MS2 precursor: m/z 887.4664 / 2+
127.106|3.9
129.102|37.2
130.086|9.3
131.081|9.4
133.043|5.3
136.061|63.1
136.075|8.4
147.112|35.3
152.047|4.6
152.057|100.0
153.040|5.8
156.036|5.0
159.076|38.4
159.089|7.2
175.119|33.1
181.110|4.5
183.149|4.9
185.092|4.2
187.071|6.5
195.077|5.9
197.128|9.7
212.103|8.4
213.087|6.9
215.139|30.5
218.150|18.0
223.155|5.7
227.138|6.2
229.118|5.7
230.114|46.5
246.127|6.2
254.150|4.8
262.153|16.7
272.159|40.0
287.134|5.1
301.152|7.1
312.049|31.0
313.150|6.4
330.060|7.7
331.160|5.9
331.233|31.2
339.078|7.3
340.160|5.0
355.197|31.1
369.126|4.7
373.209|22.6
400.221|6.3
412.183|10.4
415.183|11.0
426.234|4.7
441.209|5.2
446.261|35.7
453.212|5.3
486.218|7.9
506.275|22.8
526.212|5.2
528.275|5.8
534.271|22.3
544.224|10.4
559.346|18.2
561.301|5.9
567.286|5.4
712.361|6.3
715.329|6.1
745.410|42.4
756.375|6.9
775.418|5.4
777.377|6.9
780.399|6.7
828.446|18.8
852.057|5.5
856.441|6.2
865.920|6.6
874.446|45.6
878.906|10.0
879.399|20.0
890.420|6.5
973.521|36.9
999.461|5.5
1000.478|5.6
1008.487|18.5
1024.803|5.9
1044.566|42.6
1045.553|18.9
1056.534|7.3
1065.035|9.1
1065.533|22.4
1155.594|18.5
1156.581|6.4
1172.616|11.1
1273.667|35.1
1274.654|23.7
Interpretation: SALTQTQAVEGEIDLAK, confident, 99%
PTMs: none | Elemental formula: C75H128N20O29 | Calculated mass: 1772.9156 Da | Mass error: +1.5 ppm | Protein match: DNA replication licensing factor MCM5 (MCM5, P33992) | Position in protein: 542-558 | Measured neutral mass: 1772.918 Da | Order taken from the database: S1-A2, G11-E12
Assignments:
m/z 129.102: y1-H2O
m/z 130.086: y1-NH3
m/z 131.081: a2
m/z 147.112: y1
m/z 159.076: b2
m/z 218.150: y2
m/z 254.150: b3-H2O
m/z 272.159: b3
m/z 301.152: int(TQA)
m/z 313.150: int(TQT-H2O)
m/z 331.160: int(TQT)
m/z 331.233: y3
m/z 355.197: b4-H2O
m/z 373.209: b4
m/z 400.221: int(TQAV)
m/z 415.183: int(VEGE)
m/z 446.261: y4
m/z 559.346: y5
m/z 712.361: b7-H2O
m/z 745.410: y7
m/z 856.441: y8-H2O
m/z 874.446: y8
m/z 973.521: y9
m/z 1044.566: y10
m/z 1155.594: y11-NH3
m/z 1172.616: y11
m/z 1273.667: y12

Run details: Sample species: Homo sapiens. Sample details: material: lung tissue; clinical group: lung squamous cell carcinoma tumor; method: label-free LC-MS/MS, Q Exactive, basic reversed-phase fractionation; fraction: bRPLC fraction 05. The method of fragmentation was HCD.